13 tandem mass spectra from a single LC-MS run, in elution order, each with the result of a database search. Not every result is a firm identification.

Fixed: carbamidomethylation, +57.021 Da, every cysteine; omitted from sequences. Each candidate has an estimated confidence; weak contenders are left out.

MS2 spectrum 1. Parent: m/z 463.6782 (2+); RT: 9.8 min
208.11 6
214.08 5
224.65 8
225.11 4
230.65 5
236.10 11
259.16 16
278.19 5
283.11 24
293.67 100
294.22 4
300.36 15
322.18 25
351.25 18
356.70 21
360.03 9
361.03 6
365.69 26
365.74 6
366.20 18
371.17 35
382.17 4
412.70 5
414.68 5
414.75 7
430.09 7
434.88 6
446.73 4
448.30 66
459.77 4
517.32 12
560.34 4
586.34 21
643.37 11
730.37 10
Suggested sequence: SGS[+79.9663]S[+79.9663]PGLR[+6.0201] [less likely, 25%]; or S[+79.9663]GSS[+79.9663]PGLR[+6.0201] [less likely, 10%]
The doubt is over which residue is modified.
Annotation, assuming the first: 214.08 b3-H3PO4, 224.65 y4 2+, 259.16 y5-H3PO4 2+, 294.22 y2, 351.25 y3, 371.17 y7-H3PO4 2+, 414.68 precursor-H3PO4 2+, 448.30 y4, 517.32 y5-H3PO4

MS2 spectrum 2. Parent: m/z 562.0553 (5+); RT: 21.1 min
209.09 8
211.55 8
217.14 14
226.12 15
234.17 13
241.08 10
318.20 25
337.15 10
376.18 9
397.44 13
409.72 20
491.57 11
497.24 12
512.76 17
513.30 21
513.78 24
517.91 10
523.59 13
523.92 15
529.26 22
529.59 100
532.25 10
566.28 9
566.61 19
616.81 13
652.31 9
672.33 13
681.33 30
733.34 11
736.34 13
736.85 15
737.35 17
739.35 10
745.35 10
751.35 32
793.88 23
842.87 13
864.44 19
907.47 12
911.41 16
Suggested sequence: AR[+6.0201]PM[+15.9949]EGSLEEPQETSHSGS[+79.9663]DK[+4.0251]EHR[+6.0201] [less likely, 35%]; or AR[+6.0201]PM[+15.9949]EGSLEEPQETSHS[+79.9663]GSDK[+4.0251]EHR[+6.0201] [less likely, 35%]; or AR[+6.0201]PM[+15.9949]EGSLEEPQETS[+79.9663]HSGSDK[+4.0251]EHR[+6.0201] [less likely, 20%]
The doubt is over which residue is modified.
Annotation, assuming the first: 217.14 b2-NH3, 234.17 b2, 318.20 y2, 376.18 b7 2+, 497.24 b9 2+, 566.28 y10-H3PO4 2+, 616.81 y11-H3PO4 2+, 681.33 y12-H3PO4 2+, 733.34 b7-H2O, 745.35 y13-H3PO4 2+, 751.35 b7, 793.88 y14-H3PO4 2+, 842.87 y14 2+, 864.44 b8, 907.47 y8-H3PO4

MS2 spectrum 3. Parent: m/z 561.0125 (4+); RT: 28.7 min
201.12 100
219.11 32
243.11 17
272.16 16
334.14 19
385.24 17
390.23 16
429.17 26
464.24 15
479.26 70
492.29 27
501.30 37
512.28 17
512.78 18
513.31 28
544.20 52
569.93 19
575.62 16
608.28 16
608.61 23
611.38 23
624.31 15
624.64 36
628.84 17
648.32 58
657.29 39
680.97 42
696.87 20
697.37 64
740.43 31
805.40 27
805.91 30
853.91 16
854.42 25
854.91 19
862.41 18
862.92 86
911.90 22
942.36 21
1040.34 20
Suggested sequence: SLAFDSEHS[+79.9663]ADEK[+4.0251]EK[+4.0251]PCAK[+4.0251] [highly likely, 90%]
PTMs: phosphorylation on S9, a SILAC label on K13, a SILAC label on K15 and a SILAC label on K19; Order not shown by the fragments: S1-L2, S6-D11, E12-K13, P16-K19
Annotation: 201.12 b2, 219.11 internal AF, 272.16 b3, 334.14 internal AFD, 479.26 y4, 492.29 y8-H2O 2+, 501.30 y8 2+, 569.93 y14 3+, 608.28 y15 3+, 608.61 y15 3+ 13C, 611.38 y5, 628.84 y11-H3PO4 2+, 657.29 y16 3+, 680.97 y17 3+, 697.37 y12-H3PO4 2+, 740.43 y6, 805.40 y14-H3PO4 2+, 805.91 y14-H3PO4 2+ 13C, 862.92 y15-H3PO4 2+, 911.90 y15 2+

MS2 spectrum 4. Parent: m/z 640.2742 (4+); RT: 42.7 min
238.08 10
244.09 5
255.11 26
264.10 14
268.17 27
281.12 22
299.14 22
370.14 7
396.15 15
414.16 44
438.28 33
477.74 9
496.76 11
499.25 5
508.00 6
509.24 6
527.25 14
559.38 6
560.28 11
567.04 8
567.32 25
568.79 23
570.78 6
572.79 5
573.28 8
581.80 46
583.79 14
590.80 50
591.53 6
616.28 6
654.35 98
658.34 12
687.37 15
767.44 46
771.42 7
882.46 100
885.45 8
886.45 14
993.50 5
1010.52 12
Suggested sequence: no peptide assigned

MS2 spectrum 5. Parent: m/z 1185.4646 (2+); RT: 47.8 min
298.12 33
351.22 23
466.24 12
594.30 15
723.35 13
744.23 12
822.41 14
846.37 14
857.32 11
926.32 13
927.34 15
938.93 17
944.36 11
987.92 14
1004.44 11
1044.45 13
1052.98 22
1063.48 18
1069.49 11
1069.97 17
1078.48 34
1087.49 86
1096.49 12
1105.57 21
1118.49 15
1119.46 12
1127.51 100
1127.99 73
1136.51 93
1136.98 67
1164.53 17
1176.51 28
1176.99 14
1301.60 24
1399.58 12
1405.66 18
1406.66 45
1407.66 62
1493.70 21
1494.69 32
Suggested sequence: S[+79.9663]PMSTNSSVHTGS[+79.9663]DVEQDAEK[+4.0251] [highly likely, 90%]; or S[+79.9663]PMSTNSSVHT[+79.9663]GSDVEQDAEK[+4.0251] [less likely, 10%]
The doubt is over which residue is modified.
PTMs: phosphorylation on S1, phosphorylation on S13 and a SILAC label on K21; Order not shown by the fragments: S1-M3, S4-V9, H10-D14, A19-K21
Annotation, assuming the first: 298.12 b3-H3PO4, 351.22 y3, 466.24 y4, 594.30 y5, 723.35 y6, 822.41 y7, 938.93 y18-H3PO4 2+, 987.92 y18 2+, 1004.44 y19-H3PO4 2+, 1052.98 y20-H3PO4 2+, 1063.48 y10-H3PO4, 1164.53 y11-H3PO4, 1301.60 y12-H3PO4, 1399.58 y12

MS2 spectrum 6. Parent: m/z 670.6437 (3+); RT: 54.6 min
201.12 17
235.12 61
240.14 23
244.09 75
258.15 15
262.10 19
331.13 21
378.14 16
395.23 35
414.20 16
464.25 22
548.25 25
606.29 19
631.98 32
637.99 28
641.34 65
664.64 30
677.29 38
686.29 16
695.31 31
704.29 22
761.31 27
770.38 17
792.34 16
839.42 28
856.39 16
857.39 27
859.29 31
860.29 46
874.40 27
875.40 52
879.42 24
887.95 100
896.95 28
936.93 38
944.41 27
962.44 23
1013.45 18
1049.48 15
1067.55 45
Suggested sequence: HPSYR[+6.0201]S[+79.9663]EPSLEPESFR[+6.0201] [about even, 50%]; or HPS[+79.9663]YR[+6.0201]SEPSLEPESFR[+6.0201] [less likely, 35%]
The doubt is over which residue is modified.
Annotation, assuming the first: 235.12 b2, 637.99 precursor-H3PO4 3+, 641.34 y5, 664.64 precursor-H2O 3+, 770.38 y6, 839.42 y14-H3PO4 2+, 887.95 y15-H3PO4 2+, 936.93 y15 2+, 1067.55 y9

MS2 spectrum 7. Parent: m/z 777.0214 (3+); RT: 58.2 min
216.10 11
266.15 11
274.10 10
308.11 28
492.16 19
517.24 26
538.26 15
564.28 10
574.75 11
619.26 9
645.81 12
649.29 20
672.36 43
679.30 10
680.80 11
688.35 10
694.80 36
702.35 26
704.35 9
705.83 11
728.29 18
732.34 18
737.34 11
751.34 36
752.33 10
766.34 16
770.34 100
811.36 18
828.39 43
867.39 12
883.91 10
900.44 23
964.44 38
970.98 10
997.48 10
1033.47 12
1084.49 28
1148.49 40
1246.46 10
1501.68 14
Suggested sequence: R[+6.0201]R[+6.0201]YS[+79.9663]DPPTYCLPPASGQTNG [highly likely, 90%]
PTMs: a heavy SILAC label on R1, a heavy SILAC label on R2 and phosphorylation on S4; Order not shown by the fragments: R1-D5, T8-C10, P12-A14, S15-G20
Annotation: 216.10 internal TN, 266.15 internal PPA, 274.10 y3-NH3, 538.26 internal PPASGQ, 619.26 internal PPTYC, 645.81 b10-H3PO4 2+, 672.36 b5-H3PO4, 694.80 b10 2+, 702.35 b11-H3PO4 2+, 732.34 internal PPTYCL, 751.34 b11 2+, 752.33 b5-H2O, 770.34 b5, 811.36 y9-NH3, 828.39 y9, 867.39 b6, 883.91 b14 2+, 964.44 b7, 970.98 b17-H3PO4 2+, 1501.68 b11

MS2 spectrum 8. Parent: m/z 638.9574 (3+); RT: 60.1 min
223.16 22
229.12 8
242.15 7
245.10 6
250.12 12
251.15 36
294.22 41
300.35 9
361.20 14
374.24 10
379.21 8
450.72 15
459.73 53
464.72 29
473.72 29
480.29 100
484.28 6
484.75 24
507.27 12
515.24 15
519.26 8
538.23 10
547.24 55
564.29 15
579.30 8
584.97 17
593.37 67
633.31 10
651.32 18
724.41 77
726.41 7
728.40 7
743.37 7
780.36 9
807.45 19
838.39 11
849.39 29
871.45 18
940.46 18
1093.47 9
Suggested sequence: HLQQGSES[+79.9663]PM[+15.9949]MIGELR[+6.0201] [almost certain, 99%]
PTMs: phosphorylation on S8, oxidation on M10 and a heavy SILAC label on R16; Order not shown by the fragments: H1-L2, G13-E14, L15-R16
Annotation: 223.16 a2, 242.15 internal LQ, 245.10 internal PM[+15.9949], 251.15 b2, 294.22 y2, 361.20 b3-H2O, 379.21 b3, 473.72 b9-H3PO4 2+, 480.29 y4, 484.75 y8 2+, 507.27 b4, 519.26 y9-H3PO4 2+, 547.24 b10-H3PO4 2+, 564.29 b5, 593.37 y5, 633.31 b6-H2O, 651.32 b6, 724.41 y6, 780.36 b7, 807.45 y7-CH4SO, 849.39 b8-H3PO4, 871.45 y7, 1093.47 b10-H3PO4

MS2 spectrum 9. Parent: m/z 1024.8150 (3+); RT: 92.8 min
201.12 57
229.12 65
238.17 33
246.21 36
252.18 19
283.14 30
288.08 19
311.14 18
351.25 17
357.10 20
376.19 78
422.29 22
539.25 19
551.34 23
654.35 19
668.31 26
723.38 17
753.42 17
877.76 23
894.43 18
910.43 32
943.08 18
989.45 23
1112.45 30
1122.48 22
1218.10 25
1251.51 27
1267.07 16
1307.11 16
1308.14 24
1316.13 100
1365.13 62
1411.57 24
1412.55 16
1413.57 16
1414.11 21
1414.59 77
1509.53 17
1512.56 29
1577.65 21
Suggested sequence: IK[+4.0251]PVTENLVLSSHTGFCQS[+79.9663]S[+79.9663]GDEALSK[+4.0251] [less likely, 15%]; or IK[+4.0251]PVTENLVLSS[+79.9663]HTGFCQS[+79.9663]SGDEALSK[+4.0251] [less likely, 10%]; or IK[+4.0251]PVTENLVLSS[+79.9663]HTGFCQSS[+79.9663]GDEALSK[+4.0251] [less likely, 10%]; or IK[+4.0251]PVTENLVLS[+79.9663]SHTGFCQS[+79.9663]SGDEALSK[+4.0251] [less likely, 10%]
The doubt is over which residue is modified.
Annotation, assuming the first: 238.17 y2, 246.21 b2, 351.25 y3, 422.29 y4, 551.34 y5, 654.35 internal PVTENL, 723.38 y7, 943.08 y25 3+, 1267.07 y23-H3PO4 2+, 1365.13 y25-H3PO4 2+, 1414.11 y25 2+

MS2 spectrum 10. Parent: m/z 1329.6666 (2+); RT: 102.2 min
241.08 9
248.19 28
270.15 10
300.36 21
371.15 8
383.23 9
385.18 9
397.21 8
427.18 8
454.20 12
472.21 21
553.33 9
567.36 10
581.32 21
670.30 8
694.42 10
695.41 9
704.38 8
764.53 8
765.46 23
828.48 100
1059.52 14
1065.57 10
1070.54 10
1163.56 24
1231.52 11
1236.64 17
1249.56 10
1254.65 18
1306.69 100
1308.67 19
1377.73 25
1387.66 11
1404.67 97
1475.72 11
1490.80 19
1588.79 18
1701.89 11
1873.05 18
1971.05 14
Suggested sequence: ADTTTPTPTAILAPGSPAS[+79.9663]PPGSLEPK[+4.0251] [highly likely, 90%]
PTMs: phosphorylation on S19 and a SILAC label on K27; Order not shown by the fragments: A1-D2, T3-T7, P8-A10, P14-S16, P17-S19, P20-E25, P26-K27
Annotation: 248.19 y2, 270.15 internal PTA, 371.15 b4-H2O, 383.23 internal PTAI, 397.21 internal TPTP, 472.21 b5-H2O, 670.30 b7-H2O, 828.48 y8, 1065.57 y11-H3PO4, 1070.54 b11, 1163.56 y11, 1236.64 y25 2+, 1254.65 b13, 1306.69 y14-H3PO4, 1377.73 y15-H3PO4, 1387.66 y14-NH3, 1404.67 y14, 1475.72 y15, 1490.80 y16-H3PO4, 1588.79 y16, 1701.89 y17, 1873.05 y20-H3PO4, 1971.05 y20

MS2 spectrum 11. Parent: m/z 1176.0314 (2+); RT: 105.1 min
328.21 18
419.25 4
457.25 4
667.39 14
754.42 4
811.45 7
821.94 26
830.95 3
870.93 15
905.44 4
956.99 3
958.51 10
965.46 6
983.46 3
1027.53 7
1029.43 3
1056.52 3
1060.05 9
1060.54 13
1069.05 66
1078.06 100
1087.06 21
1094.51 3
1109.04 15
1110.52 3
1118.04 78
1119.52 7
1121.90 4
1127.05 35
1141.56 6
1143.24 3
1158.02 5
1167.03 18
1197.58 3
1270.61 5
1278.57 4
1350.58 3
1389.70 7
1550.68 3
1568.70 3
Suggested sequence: ELSNS[+79.9663]PLR[+6.0201]ENS[+79.9663]FGSPLEFR[+6.0201] [highly likely, 95%]
PTMs: phosphorylation on S5, a heavy SILAC label on R8, phosphorylation on S11 and a heavy SILAC label on R19; Order not shown by the fragments: E1-S5, P6-R8, E9-S11, P15-L16, F18-R19
Annotation: 328.21 y2, 457.25 y3, 667.39 y5, 754.42 y6, 811.45 y7, 821.94 y14-H3PO4 2+, 870.93 y14 2+, 905.44 y15-H3PO4 2+, 958.51 y8, 965.46 b8-H2O, 983.46 b8, 1027.53 y9-H3PO4, 1094.51 b9-H2O, 1127.05 precursor-H3PO4 2+, 1141.56 y10-H3PO4, 1167.03 precursor-H2O 2+, 1270.61 y11-H3PO4, 1350.58 y11-H2O

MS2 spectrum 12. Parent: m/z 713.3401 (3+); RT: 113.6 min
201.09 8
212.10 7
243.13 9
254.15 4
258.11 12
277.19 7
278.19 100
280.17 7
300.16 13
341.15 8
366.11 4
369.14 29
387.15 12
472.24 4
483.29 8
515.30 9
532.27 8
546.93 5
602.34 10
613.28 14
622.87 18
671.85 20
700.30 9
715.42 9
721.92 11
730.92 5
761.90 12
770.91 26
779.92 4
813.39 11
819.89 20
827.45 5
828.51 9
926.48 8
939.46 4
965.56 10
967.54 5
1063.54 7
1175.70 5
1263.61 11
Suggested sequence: EAGELPTS[+79.9663]PLHLLSPGT[+79.9663]PR[+6.0201] [almost certain, 98%]
PTMs: phosphorylation on S8, phosphorylation on T17 and a heavy SILAC label on R19; Order not shown by the fragments: E1-A2, P6-L10, L13-S14, P15-T17, P18-R19
Annotation: 201.09 b2, 243.13 internal EL, 258.11 b3, 278.19 y2, 300.16 internal GEL, 366.11 internal PTS[+79.9663], 369.14 b4-H2O, 387.15 b4, 483.29 y9-H3PO4 2+, 515.30 y5-H3PO4, 532.27 y9 2+, 602.34 y6-H3PO4, 613.28 y5, 671.85 y12-H3PO4 2+, 715.42 y7-H3PO4, 770.91 y14-H3PO4 2+, 813.39 y7, 819.89 y14 2+, 827.45 y15-H3PO4 2+, 828.51 y8-H3PO4, 926.48 y8, 965.56 y9-H3PO4, 1063.54 y9, 1175.70 y11-H3PO4

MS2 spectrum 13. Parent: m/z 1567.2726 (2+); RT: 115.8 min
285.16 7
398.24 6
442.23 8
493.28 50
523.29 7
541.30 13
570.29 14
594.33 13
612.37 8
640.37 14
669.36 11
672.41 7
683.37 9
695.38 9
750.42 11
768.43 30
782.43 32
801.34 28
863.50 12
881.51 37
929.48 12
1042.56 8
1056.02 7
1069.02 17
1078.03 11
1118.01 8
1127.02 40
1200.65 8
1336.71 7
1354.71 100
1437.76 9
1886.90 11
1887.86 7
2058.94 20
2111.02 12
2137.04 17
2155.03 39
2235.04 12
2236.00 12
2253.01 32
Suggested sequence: VVLGDGVQLPPGDYSTT[+79.9663]PGGTLFSTTPGGTR[+6.0201] [more likely than not, 80%]; or VVLGDGVQLPPGDYS[+79.9663]TTPGGTLFSTTPGGTR[+6.0201] [less likely, 5%]
The doubt is over which residue is modified.
Annotation, assuming the first: 285.16 internal GVQ, 398.24 internal GVQL, 493.28 y5, 523.29 b6-H2O, 541.30 b6, 594.33 y6, 612.37 a7, 640.37 b7, 695.38 y7, 750.42 b8-H2O, 768.43 b8, 863.50 b9-H2O, 881.51 b9, 929.48 y9, 1042.56 y10, 1078.03 y22-H3PO4 2+, 1118.01 y22-H2O 2+, 1127.02 y22 2+, 1200.65 y12, 1336.71 y14-H2O, 1354.71 y14, 1437.76 y15-H3PO4, 2058.94 y20, 2155.03 y22-H3PO4, 2236.00 y22-NH3, 2253.01 y22

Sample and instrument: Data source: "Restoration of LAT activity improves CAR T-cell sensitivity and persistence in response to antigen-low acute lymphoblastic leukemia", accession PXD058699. Species sampled: Homo sapiens. The sample: strain: Jurkat (CD22BBz CAR clone) co-incubated with NALM6; material: cells; time: 15 min co-incubation; extract: phosphopeptides (TiO2 and Fe-NTA enrichment); fraction: high pH fraction 6. Proteolysis: trypsin. These are HCD spectra acquired on Q Exactive HF-X.